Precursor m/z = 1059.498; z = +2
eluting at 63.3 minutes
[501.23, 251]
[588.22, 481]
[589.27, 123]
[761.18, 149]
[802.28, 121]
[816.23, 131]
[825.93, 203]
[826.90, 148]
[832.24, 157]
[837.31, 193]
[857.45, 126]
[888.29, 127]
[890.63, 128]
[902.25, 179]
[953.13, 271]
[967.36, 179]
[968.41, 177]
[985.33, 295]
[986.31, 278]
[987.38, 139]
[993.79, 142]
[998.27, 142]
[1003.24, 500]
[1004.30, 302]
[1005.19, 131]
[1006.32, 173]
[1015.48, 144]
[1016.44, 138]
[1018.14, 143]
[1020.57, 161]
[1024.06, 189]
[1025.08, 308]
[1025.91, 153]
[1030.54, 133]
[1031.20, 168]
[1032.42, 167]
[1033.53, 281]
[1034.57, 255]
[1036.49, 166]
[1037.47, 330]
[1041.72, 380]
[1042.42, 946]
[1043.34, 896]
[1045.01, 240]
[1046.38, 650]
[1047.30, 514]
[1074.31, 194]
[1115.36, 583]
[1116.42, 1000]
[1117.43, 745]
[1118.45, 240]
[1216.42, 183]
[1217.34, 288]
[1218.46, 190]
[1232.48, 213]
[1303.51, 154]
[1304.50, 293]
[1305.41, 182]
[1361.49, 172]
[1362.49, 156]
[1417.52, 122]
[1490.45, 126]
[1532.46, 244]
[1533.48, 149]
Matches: {"TLQDEDLSTPWADEIEQK": 0.90}
Mods: none; Molecular formula: C91H140N22O36; Intensity explained: 15%; Backbone bonds with an ion: 5 of 17; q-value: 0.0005
Fragment matches: 1115.36 y9; 1003.24 b9; 1004.30 b9 iso1; 985.33 b9-H2O; 1216.42 y10; 902.25 b8; 832.24 y7; 1303.51 y11; 761.18 y6

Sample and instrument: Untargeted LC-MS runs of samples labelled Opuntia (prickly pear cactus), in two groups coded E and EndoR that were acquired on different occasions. Enzymatic digestion was performed using trypsin. How were the ions fragmented? By CID. Fragment tolerance: 0.5 m/z.